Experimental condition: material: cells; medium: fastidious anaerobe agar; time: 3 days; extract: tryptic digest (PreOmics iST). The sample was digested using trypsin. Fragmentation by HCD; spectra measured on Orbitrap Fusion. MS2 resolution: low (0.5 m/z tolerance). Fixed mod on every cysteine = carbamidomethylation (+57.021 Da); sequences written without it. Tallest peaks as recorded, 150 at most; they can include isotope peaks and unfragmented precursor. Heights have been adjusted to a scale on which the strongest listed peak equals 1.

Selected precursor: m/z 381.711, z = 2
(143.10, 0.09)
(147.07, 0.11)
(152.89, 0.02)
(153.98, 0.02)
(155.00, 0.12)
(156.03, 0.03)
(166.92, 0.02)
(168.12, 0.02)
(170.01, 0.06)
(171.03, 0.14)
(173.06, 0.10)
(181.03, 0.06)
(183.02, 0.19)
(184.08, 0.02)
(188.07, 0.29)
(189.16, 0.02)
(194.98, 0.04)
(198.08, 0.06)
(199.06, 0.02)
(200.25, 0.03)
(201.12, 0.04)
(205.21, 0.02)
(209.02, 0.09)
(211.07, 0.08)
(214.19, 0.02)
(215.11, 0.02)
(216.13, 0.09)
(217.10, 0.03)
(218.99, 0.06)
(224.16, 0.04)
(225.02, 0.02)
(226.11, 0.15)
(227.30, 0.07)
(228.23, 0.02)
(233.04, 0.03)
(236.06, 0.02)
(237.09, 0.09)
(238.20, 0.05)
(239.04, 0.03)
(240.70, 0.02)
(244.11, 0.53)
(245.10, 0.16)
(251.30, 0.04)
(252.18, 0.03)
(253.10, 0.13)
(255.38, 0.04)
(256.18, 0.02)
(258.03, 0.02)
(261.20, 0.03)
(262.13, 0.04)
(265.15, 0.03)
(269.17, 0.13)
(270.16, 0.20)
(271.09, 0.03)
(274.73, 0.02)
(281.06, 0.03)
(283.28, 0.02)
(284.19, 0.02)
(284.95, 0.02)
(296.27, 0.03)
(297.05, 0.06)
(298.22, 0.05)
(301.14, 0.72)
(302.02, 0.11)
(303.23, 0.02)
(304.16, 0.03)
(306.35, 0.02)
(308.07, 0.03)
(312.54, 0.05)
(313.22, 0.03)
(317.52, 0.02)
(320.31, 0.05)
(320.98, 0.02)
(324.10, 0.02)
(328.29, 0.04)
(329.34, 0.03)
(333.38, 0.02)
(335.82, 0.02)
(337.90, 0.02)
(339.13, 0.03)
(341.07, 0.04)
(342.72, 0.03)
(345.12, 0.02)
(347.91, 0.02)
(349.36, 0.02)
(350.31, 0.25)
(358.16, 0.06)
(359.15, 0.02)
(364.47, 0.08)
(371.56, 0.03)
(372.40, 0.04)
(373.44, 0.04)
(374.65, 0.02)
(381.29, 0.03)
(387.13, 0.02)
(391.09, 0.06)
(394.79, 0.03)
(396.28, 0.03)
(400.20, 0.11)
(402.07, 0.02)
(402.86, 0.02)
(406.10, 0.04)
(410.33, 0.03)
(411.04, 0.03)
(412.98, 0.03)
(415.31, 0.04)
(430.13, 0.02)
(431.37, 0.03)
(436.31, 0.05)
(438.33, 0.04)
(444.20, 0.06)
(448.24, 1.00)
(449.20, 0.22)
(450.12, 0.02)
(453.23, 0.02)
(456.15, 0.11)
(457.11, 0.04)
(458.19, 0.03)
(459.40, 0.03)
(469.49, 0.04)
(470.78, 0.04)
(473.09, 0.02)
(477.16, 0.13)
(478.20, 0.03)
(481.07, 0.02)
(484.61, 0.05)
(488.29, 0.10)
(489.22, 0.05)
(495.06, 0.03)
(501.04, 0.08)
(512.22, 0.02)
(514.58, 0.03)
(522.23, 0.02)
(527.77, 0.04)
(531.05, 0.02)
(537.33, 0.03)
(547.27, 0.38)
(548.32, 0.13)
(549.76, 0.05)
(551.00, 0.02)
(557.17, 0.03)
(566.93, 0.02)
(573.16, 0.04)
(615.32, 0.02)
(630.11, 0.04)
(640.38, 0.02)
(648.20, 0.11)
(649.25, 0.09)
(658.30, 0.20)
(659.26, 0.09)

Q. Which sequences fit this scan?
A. NTVFGPK
Conf.: 99%
Other contenders: none found

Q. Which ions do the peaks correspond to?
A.
y1+	147.07
a2+	188.07
b2-H2O+	198.08
b2+	216.13
y2-H2O+	226.11
y2+	244.11
y3+	301.14
b4-H2O+	444.20
y4+	448.24
y4+ iso1	449.20
y5+	547.27
y5+ iso1	548.32
y6+	648.20

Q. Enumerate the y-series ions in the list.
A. y1, y2, y3, y4, y5 and y6.

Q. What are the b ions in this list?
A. b2.

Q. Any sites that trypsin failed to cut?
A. There are none.